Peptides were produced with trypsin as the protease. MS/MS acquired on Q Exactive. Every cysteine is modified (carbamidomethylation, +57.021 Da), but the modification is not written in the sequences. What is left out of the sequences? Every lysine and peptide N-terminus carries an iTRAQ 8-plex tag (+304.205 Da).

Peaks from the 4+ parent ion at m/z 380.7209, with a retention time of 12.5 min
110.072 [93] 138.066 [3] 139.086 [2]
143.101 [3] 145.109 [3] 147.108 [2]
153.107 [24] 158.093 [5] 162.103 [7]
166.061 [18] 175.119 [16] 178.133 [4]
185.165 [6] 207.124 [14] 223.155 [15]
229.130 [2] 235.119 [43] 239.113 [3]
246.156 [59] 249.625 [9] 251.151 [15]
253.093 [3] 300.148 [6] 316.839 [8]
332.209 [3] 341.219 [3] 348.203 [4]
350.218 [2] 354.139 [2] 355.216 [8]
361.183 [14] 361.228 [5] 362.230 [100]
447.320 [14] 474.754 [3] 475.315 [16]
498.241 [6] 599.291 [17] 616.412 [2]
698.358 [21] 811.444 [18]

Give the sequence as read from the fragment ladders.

The precursor ion (m/z 380.7209, charge 4+) has a neutral mass of 1518.854 Da.

Beginning at water plus a proton (19.018), read the y ions from the C-terminus:
y1 175.119: +156.101 = R
y2 246.156: +71.037 = A
y3 361.183: +115.027 = D
y4 498.241: +137.058 = H
y5 599.291: +101.050 = T
y6 698.358: +99.067 = V
y7 811.444: +113.086 = L/I
From the last y ion to the intact peptide (MH+): 708.42 = an open gap

b-ion ladder, read starting at the N-terminus, from a single proton (1.007):
b1 362.230: +361.223 = G with the terminal +304.21
b2 475.315: +113.085 = L/I

From b 475.315, y 811.444 and the neutral mass: 234.11 = a gap that fits A + Y, or F + S, or H + P (order open)

Reading, N- to C-terminus: GL<234.11>LVTHDAR (unresolved stretches are given as masses). Read L as L or I.

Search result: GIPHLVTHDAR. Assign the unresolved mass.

The gap of 234.11 is PH, calculated 234.112.
The whole peptide comes to 1518.857 Da, against 1518.854 measured.

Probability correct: 99%
Interpreted peaks: y1 175.119 | y2 246.156 | y3 361.183 | y4 498.241 | y4^2 249.625 | y5 599.291 | y5^2 300.148 | y6 698.358 | y7 811.444 | y8^2 474.754 | y8^3 316.839 | b1 362.230 | b2 475.315 | b4^2 355.216 | y1-NH3 158.093 | y2-NH3 229.130 | a2 447.320 | int. PH-CO 207.124 | int. HL-CO 223.155 | int. PH 235.119 | int. TH 239.113 | int. HL 251.151 | int. HD 253.093 | int. IPH 348.203 | int. HLV 350.218 | int. THD 354.139 | imm H 110.072